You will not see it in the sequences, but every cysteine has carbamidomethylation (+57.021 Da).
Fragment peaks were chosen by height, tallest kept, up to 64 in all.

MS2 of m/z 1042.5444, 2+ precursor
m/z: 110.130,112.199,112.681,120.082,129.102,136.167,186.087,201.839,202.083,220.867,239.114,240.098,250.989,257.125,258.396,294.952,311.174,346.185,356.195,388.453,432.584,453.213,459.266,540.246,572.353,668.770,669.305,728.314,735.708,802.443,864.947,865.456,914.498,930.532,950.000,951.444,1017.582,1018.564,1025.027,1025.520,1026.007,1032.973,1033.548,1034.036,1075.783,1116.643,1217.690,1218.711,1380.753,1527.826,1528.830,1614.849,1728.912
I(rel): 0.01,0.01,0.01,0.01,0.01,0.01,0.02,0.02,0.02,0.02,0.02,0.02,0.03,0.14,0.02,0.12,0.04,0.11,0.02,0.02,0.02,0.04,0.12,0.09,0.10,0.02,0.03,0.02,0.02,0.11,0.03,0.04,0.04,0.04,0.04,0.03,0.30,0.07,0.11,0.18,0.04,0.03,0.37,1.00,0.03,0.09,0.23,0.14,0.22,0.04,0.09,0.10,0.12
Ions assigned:
* 120.082 = immonium F
* 186.087 = b2
* 202.083 = internal NS
* 239.114 = b3-H2O
* 240.098 = b3-NH3
* 257.125 = b3
* 346.185 = y4
* 356.195 = b4
* 453.213 = b5-NH3
* 459.266 = y5
* 540.246 = b6-NH3
* 572.353 = y6
* 802.443 = y8
* 864.947 = y16++
* 865.456 = y16++ iso1
* 914.498 = y17++
* 930.532 = y9
* 950.000 = y18++
* 1017.582 = y10
* 1033.548 = p-H2O++
* 1034.036 = p-NH3++
* 1116.643 = y11
* 1217.690 = y12
* 1380.753 = y13
* 1527.826 = y14
* 1614.849 = y15
* 1728.912 = y16
Candidates, best first:
1) QGAVNSFYTVSKTEILGGGR | 99%
Modified residues: none
Calculated mass: 2083.0698 Da
Error: +2.1 ppm
Observed mass: 2083.074 Da

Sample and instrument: The sample was sourced from Homo sapiens. Digested with trypsin. Fragmented by HCD.